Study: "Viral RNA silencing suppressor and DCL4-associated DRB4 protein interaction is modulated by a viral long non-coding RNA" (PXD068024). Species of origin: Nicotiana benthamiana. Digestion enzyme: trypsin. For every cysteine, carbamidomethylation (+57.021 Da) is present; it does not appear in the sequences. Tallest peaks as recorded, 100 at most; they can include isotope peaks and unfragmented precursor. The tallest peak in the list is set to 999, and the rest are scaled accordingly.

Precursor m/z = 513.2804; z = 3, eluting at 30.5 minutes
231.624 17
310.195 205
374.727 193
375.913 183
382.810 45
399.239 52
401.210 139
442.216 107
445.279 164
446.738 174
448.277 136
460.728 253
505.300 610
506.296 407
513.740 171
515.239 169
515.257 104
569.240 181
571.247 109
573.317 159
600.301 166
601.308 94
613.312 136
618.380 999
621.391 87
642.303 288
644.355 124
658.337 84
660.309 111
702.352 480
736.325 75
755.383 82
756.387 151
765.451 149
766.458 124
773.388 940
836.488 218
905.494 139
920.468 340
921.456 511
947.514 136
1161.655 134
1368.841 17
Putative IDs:
* MKEIAEAFLGTTVK (90%)
Modifications: none
Elemental formula: C69H116N16O21S
Calculated mass: 1536.8222 Da
Error: -1.8 ppm
Matched intensity: 50%
Bonds covered: 6 of 13
Neutral mass: 1536.819 Da
Order not shown by the fragments: M1-A5, T11-K14
Fragment matches: 448.277 = y4+ | 505.300 = y5+ | 618.380 = y6+ | 765.451 = y7+ | 836.488 = y8+ | 573.317 = b5+ | 702.352 = b6+ | 773.388 = b7+ | 920.468 = b8+ | 460.728 = b8++ | 947.514 = y9-H2O+ | 755.383 = b7-H2O+ | 766.458 = y7+ 13C